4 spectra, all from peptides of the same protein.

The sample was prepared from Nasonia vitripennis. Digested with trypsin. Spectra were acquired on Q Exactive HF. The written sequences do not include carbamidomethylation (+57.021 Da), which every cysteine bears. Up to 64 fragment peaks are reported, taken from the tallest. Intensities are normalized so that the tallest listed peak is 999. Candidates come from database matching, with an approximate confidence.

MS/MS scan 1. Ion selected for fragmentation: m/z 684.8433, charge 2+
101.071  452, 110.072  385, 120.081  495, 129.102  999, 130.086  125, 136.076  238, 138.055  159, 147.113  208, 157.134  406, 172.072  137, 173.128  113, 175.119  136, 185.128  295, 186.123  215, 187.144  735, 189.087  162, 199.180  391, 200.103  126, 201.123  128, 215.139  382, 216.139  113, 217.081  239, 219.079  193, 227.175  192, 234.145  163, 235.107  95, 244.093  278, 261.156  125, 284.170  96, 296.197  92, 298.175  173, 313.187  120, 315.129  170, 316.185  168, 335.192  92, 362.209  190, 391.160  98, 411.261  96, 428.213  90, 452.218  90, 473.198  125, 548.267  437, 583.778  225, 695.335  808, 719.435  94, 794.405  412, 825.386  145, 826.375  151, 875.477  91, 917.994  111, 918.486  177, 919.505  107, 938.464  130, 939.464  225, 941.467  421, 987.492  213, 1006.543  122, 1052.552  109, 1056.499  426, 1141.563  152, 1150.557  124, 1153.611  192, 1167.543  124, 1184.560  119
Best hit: LAQDFVFGETNK
Confidence: 99%
Other possibilities: none
Annotated peaks:
  129.10 y1-18
  695.34 y6
  120.08 F immonium
  101.07 Q immonium
  548.27 y5
  1056.50 y9
  941.47 y8
  794.41 y7
  157.13 a2
  185.13 b2
  583.78 y10-18^2
  147.11 y1
  315.13 internal AQD
  261.16 y2
  130.09 y1-17
  1167.54 y10-17
  313.19 b3
  1184.56 y10
  391.16 internal QDF
  428.21 b4

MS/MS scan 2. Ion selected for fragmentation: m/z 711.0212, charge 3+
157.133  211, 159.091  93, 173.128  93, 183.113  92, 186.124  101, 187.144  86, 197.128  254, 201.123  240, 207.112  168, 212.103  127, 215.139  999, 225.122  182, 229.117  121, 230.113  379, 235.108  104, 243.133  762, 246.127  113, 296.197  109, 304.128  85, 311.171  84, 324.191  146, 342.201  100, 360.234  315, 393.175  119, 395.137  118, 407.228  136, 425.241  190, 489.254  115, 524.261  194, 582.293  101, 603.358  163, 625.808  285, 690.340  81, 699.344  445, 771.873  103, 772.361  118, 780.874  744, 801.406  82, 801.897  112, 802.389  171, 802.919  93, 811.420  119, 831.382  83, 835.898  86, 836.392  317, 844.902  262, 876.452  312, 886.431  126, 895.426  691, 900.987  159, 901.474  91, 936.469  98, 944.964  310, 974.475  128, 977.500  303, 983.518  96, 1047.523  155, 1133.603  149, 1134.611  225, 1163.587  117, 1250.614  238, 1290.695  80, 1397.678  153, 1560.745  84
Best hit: ELVTQYFSWTGTDKDGRK
Confidence: 99%
Other possibilities: none
Annotated peaks:
  215.14 a2
  243.13 b2
  780.87 y13^2
  895.43 y15^2
  699.34 y12^2
  230.11 internal TQ
  836.39 y14-17^2
  360.23 y3
  876.45 y8
  944.96 y16^2
  977.50 y9
  625.81 y11^2
  844.90 y14^2
  201.12 internal VT
  1250.61 y11
  425.24 b4-18
  225.12 b2-18
  207.11 internal FS-28
  603.36 y5
  1397.68 y12
  324.19 b3-18
  212.10 internal TQ-18
  886.43 y15-18^2
  393.18 internal TQY
  772.36 y13-17^2
  1163.59 y10
  489.25 y9^2
  235.11 internal FS
  771.87 y13-18^2
  582.29 y10^2
  342.20 b3
  159.09 W immonium
  173.13 internal VT-28
  183.11 internal VT-18
  835.90 y14-18^2
  1560.75 y13
  690.34 y12-18^2

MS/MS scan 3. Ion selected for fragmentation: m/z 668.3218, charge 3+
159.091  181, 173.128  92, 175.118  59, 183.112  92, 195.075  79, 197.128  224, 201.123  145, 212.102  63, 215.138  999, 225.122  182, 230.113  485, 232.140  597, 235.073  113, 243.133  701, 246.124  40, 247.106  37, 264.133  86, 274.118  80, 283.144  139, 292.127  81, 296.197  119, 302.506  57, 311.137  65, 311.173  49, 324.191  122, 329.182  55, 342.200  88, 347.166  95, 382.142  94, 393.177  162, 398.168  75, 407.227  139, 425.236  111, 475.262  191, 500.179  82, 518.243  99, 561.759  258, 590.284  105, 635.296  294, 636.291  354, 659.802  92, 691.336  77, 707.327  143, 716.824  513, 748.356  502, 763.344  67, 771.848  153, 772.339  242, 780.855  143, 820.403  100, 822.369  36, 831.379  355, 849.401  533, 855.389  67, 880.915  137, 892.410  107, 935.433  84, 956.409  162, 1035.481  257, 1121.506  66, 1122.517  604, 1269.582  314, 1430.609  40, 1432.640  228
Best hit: ELVTQYFSWTGTDKDGR
Confidence: 99%
Other possibilities: none
Annotated peaks:
  215.14 a2
  243.13 b2
  1122.52 y10
  232.14 y2
  849.40 y8
  716.82 y12^2
  748.36 y7
  230.11 internal TQ
  831.38 y14^2
  1269.58 y11
  635.30 y11^2
  561.76 y10^2
  1035.48 y9
  772.34 y13-17^2
  1432.64 y12
  475.26 y4
  225.12 b2-18
  159.09 W immonium
  393.18 internal TQY
  771.85 y13-18^2
  201.12 internal VT
  780.86 y13^2
  283.14 internal YF-28
  880.92 y15^2
  324.19 b3-18
  425.24 b4-18
  590.28 y5
  518.24 y9^2
  347.17 y3
  183.11 internal VT-18
  173.13 internal VT-28
  342.20 b3
  264.13 internal QY-28
  292.13 internal QY
  274.12 internal SW
  691.34 y6
  398.17 internal YFS
  311.14 internal YF
  212.10 internal TQ-18
  175.12 y1
  329.18 internal VTQ
  311.17 internal VTQ-18
  246.12 internal SW-28
  822.37 y14-18^2

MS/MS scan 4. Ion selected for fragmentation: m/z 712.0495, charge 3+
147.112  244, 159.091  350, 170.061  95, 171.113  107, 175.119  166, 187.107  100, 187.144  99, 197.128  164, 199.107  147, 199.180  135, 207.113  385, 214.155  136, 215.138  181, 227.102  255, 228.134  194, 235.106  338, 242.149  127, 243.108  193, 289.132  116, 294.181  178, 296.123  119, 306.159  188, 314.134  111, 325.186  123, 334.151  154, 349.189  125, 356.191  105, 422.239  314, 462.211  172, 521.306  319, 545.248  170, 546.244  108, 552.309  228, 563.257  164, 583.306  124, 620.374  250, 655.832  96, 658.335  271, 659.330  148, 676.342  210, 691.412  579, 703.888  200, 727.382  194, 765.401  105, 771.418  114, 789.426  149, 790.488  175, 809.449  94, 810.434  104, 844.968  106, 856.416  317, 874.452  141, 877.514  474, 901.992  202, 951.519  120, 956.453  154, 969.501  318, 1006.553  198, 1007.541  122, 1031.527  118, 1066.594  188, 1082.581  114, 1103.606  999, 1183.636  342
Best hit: WFQTIINQPESVAVVGAFK
Confidence: 99%
Other possibilities: none
Annotated peaks:
  1103.61 y11
  691.41 y7
  877.51 y9
  159.09 W immonium
  521.31 y5
  422.24 y4
  658.34 b5-18
  227.10 internal PE
  620.37 y6
  147.11 y1
  552.31 y11^2
  676.34 b5
  1006.55 y10
  228.13 internal IN
  243.11 internal NQ
  306.16 a2
  215.14 internal TI
  294.18 y2
  462.21 b3
  545.25 b4-18
  197.13 internal TI-18
  563.26 b4
  334.15 b2
  789.43 b6
  199.11 internal PE-28
  583.31 internal PESVAV
  296.12 internal PES-18
  1031.53 b8
  771.42 b6-18
  314.13 internal PES
  171.11 internal VA
  356.19 internal INQ
  187.11 internal SV
  187.14 internal TI-28

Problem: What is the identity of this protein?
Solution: Elongation factor 1-gamma (103316711, A0A7M7H607).

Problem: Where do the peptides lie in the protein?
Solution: LAQDFVFGETNK (31-42), WFQTIINQPESVAVVGAFK (187-205), ELVTQYFSWTGTDKDGR (400-416), ELVTQYFSWTGTDKDGRK (400-417).

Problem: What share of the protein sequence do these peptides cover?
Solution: The protein has 425 residues and they cover 49 of them (12%).